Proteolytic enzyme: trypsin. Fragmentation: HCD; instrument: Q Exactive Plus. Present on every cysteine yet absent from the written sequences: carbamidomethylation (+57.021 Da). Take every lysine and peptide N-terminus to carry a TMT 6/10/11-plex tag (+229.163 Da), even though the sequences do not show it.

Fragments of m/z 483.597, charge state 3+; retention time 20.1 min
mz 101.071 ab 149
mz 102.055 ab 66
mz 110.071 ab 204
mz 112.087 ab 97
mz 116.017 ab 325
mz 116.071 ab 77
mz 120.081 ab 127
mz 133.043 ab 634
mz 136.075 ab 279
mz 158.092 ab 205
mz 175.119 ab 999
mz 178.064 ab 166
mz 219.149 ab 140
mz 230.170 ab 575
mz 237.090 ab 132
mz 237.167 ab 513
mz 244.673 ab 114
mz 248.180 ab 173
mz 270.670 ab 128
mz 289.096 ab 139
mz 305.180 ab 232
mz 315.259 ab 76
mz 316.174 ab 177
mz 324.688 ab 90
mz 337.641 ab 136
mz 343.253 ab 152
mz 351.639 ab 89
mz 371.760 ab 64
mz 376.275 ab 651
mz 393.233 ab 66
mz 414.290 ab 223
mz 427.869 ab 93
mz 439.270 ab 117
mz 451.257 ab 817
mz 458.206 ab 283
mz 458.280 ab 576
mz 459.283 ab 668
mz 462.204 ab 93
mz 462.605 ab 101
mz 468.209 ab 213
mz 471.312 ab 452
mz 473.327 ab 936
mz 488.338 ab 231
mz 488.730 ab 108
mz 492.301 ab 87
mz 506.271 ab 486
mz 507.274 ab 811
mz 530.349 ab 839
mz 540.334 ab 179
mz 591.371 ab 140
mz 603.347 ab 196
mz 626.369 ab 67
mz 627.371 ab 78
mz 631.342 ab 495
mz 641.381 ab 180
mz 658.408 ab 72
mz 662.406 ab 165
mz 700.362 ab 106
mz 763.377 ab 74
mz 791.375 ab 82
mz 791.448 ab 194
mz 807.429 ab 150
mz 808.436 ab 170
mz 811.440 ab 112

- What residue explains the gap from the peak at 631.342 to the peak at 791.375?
  The spacing comes out at 160.033. That corresponds to cysteine (C) with carbamidomethylation, residue mass 160.031.

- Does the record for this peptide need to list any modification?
  Negative.

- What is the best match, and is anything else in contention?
  LAGCCQGPK - 0.99

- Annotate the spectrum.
  376.275	y1
473.327	y2
237.167	y2^2
530.349	y3
658.408	y4
343.253	b1
414.290	b2
471.312	b3
631.342	b4
791.375	b5
641.381	y4-NH3
315.259	a1
603.347	a4
763.377	a5
289.096	int(AGC)
101.071	imm. Q
133.043	imm. C(cam)
230.170	tag ion

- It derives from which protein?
  Disulfide reductase (DQK91_21720, A0A6P1ZBR9), residues 537 to 545.

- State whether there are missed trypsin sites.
  Missed sites: 0.

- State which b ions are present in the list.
  b1, b2, b3, b4 and b5.